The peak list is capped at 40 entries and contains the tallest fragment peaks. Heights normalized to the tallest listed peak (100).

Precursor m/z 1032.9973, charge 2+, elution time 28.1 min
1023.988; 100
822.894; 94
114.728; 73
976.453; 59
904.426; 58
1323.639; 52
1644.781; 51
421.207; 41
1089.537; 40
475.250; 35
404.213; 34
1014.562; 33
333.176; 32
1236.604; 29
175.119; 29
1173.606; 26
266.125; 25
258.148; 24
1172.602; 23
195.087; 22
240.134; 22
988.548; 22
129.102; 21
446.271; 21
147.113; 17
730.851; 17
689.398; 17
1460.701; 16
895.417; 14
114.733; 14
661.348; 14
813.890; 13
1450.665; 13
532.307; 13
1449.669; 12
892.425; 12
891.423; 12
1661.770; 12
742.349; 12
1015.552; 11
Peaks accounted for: 147.113 (y1 +K) | 333.176 (y3 +GE) | 404.213 (y4 +A) | 475.250 (y5 +A) | 661.348 (y7 +SV) | 1236.604 (y12) | 1323.639 (y13 +S) | 1460.701 (y14 +H) | 730.851 (y14²⁺) | 1644.781 (y16 +PS) | 822.894 (y16²⁺) | 904.426 (y17²⁺ +Y) | 258.148 (b2 +EK) | 421.207 (b3 +Y) | 742.349 (b6 +PSH) | 976.453 (b8 +SF) | 1089.537 (b9 +I) | 1661.770 (b15) | 895.417 (b17²⁺ +AG) | 129.102 (y1-H2O) | 813.890 (y16-H2O²⁺) | 240.134 (b2-H2O) | 1023.988 (parent-H2O²⁺)
Candidate peptides:
* EKYPSHSFIGEESVAAGEK - 99%
PTMs: none | Precursor error: +0.0 ppm | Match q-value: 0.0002 | Observed mass: 2063.980 Da | Residues the ladder does not order: E1-K2, P4-S5, G10-E12, S13-V14

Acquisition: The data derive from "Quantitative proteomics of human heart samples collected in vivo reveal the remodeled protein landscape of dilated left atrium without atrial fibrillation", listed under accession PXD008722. The sample was sourced from Homo sapiens. The sample: material: right atrium biopsy; clinical group: mitral valve regurgitation; fraction: 11. Proteins were digested with trypsin. Note that the data were acquired on Q Exactive with HCD fragmentation.